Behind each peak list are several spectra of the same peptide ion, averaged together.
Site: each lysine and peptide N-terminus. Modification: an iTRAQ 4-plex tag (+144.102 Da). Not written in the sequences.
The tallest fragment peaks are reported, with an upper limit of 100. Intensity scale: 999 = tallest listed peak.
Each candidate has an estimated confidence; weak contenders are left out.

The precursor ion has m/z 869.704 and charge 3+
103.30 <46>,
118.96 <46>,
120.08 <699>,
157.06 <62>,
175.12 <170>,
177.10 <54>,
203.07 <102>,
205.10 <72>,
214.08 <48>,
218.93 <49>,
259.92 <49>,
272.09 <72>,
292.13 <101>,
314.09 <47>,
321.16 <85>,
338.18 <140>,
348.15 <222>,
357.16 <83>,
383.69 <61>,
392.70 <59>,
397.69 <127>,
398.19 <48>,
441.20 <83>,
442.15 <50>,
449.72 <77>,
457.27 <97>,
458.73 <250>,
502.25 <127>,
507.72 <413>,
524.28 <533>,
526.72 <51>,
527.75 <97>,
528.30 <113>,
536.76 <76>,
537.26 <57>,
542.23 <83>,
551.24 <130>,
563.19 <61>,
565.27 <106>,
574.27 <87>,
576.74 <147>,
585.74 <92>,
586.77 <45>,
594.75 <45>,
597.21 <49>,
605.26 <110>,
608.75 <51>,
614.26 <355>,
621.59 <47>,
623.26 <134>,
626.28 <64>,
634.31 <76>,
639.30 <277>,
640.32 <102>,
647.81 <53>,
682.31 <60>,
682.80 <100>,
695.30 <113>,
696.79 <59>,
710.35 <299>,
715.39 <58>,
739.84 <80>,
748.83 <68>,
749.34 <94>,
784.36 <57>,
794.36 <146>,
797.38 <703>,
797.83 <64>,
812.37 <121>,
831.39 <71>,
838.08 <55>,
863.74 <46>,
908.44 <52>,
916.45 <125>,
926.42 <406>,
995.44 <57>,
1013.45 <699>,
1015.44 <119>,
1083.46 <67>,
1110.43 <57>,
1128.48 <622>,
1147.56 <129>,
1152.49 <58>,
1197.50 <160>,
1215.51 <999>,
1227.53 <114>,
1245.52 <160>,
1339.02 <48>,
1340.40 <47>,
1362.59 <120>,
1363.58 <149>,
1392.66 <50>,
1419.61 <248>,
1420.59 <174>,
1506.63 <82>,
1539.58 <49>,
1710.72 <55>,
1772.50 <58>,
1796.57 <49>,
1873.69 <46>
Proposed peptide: RS[Phospho]SASVSDSSGFSDSESADSVYR
Reliability: 0.55
Other candidates: RSS[Phospho]ASVSDSSGFSDSESADSVYR (prob. 0.40)
The fragments leave the site open.
From protein: Regulator of cell cycle RGCC (Rgcc, Q9DBX1)
Peak annotations under the best match: y1 175.12; y2 338.18; y4 524.28; y5 639.30; y6 710.35; y7 797.38; y8 926.42; y9 1013.45; y10 1128.48; y11 1215.51; y12 1362.59; y13 1419.61; y14 1506.63; b4 626.28; b5++ 357.16; b6 812.37; b8++ 507.72; b9++ 551.24; b10++ 594.75; b11 1245.52; b11++ 623.26; b12++ 696.79; b14++ 797.83; y2-NH3 321.16; y9-H2O 995.44; y11-H2O 1197.50; b3-H3PO4 457.27; b4-H3PO4 528.30; b5-H2O 695.30; b5-H2O++ 348.15; b6-H2O 794.36; b6-H2O++ 397.69; b7-H2O++ 441.20; b8-H3PO4 916.45; b8-H3PO4++ 458.73; b9-H2O 1083.46; b9-H3PO4++ 502.25; b9-H2O++ 542.23; b10-H2O++ 585.74; b11-H3PO4 1147.56; b11-H2O 1227.53; b11-H3PO4++ 574.27; b11-H2O++ 614.26; b12-H3PO4++ 647.81; b14-H3PO4++ 748.83; int GF-CO 177.10; int SD 203.07; int GF 205.10; int SGF 292.13; immonium F 120.08; b6-H2O++ isotope 398.19; b14-H3PO4++ isotope 749.34; y12 isotope 1363.58; y13 isotope 1420.59

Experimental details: organism=Mus musculus. The spectra were recorded with HCD fragmentation.